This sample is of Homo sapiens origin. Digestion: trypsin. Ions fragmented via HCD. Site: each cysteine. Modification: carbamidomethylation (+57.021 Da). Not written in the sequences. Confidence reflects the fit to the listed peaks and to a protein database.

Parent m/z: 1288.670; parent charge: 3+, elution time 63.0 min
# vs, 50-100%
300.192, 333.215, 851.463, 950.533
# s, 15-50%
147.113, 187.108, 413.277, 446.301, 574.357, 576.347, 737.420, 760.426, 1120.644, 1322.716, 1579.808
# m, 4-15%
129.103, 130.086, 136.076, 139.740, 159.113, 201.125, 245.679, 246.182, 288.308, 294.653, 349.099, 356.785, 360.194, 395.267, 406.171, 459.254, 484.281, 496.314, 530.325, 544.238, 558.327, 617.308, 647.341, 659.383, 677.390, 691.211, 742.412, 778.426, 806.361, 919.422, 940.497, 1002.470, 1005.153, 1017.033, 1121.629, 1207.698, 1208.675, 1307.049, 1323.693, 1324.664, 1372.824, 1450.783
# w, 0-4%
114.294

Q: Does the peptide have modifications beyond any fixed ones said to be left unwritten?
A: The answer is no.

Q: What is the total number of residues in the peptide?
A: The peptide has 35 residues.

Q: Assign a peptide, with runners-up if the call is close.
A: SVLLYTTPTTYIDDITVTTSVEQDSGLVNYQISVK
Conf.: 0.99

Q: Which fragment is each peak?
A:
m/z 851.463: y7
m/z 333.215: y3
m/z 300.192: b3
m/z 950.533: y8
m/z 413.277: b4
m/z 574.357: y5
m/z 737.420: y6
m/z 187.108: b2
m/z 446.301: y4
m/z 1579.808: y14
m/z 1120.644: y10
m/z 760.426: b7-H2O
m/z 147.113: y1
m/z 576.347: b5
m/z 130.086: y1-NH3
m/z 395.267: b4-H2O
m/z 778.426: b7
m/z 659.383: b6-H2O
m/z 406.171: internal NYQ
m/z 558.327: b5-H2O
m/z 246.182: y2
m/z 159.113: a2
m/z 677.390: b6
m/z 201.125: internal TV
m/z 129.103: y1-H2O
m/z 136.076: imm(Y)

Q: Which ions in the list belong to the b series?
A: b2, b3, b4, b5, b6 and b7.

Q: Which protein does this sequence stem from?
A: Beta-glucuronidase (GUSB, P08236), residues 217 to 251.

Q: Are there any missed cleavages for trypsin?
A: Count: 0.